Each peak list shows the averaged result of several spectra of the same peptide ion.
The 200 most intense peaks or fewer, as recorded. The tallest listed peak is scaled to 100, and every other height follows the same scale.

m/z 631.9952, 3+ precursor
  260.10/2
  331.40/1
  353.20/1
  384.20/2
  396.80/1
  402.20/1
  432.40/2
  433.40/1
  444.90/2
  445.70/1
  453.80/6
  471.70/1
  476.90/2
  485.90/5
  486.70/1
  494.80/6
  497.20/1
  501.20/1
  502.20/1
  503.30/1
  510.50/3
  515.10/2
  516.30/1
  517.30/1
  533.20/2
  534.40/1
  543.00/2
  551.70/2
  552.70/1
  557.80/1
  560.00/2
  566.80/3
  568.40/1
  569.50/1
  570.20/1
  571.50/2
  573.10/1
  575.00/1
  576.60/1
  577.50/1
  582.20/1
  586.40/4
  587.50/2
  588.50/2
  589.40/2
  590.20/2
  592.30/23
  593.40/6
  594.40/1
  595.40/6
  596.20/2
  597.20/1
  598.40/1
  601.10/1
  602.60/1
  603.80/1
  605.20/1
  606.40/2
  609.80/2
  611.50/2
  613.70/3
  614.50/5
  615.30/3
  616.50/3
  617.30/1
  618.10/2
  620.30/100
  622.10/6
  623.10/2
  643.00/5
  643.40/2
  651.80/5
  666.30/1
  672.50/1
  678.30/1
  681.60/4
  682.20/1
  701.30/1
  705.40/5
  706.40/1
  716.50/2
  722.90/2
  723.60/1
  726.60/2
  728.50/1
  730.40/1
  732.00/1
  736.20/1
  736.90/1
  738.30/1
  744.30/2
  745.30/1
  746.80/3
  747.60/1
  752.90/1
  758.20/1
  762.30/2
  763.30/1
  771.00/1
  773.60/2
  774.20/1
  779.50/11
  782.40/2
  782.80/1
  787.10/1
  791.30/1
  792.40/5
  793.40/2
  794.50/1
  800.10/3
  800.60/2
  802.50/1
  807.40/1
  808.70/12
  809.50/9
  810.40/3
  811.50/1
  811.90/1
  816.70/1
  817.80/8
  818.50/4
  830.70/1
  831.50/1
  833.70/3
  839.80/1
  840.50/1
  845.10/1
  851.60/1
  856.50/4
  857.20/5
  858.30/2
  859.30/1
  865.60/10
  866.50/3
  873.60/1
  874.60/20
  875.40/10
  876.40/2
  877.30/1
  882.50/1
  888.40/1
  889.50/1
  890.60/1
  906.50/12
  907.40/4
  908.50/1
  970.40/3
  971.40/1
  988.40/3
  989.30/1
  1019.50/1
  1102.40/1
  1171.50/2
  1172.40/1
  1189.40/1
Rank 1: YNGGVMRPLSNLSSSRR, fairly high, 95%
Monoisotopic mass: 1892.9639 Da | Taxon: Rattus norvegicus
Interpreted peaks: 260.10 b2-H2O+, 453.80 y8++, 494.80 b9++, 510.50 y9++, 592.30 y5+, 593.40 y5+ isotope, 595.40 b11++, 651.80 b12++, 705.40 y6+, 706.40 y6+ isotope, 808.70 y15++, 865.60 y16++, 906.50 y8+, 907.40 y8+ isotope, 988.40 b9+, 989.30 b9+ isotope

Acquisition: In terms of species, the sample is from Rattus norvegicus. Precursor fragmentation: CID. Fragment m/z values are accurate only to about 0.5.